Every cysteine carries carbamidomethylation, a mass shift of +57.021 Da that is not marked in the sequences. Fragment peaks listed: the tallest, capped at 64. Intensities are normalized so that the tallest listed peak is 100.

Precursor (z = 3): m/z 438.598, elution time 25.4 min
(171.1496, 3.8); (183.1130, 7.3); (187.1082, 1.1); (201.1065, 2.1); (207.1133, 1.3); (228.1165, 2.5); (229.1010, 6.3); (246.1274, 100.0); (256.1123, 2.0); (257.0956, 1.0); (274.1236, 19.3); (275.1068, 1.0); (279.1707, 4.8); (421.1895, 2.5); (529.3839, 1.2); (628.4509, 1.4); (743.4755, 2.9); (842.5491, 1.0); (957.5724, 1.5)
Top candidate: VVSADVDVILRK
Confidence: 90%
Other candidates: nothing close
Chemical formula: C58H104N16O18 | Calculated mass: 1312.7715 Da | Bonds covered: 5 of 11 | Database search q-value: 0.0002 | Neutral mass: 1312.772 Da | Residues the ladder does not order: V1-A4, I9-K12
Assigned peaks:
171.1496	a2+
743.4755	y6+
957.5724	y8+
628.4509	y5+
529.3839	y4+
842.5491	y7+

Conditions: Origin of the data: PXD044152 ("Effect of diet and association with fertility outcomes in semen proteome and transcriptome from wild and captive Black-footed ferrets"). Sample organism: Mustela nigripes. The sample: material: semen (pooled by diet group); method: C18 nanoLC 60 min, Orbitrap Exploris 480, data-dependent acquisition. Digestion enzyme: trypsin.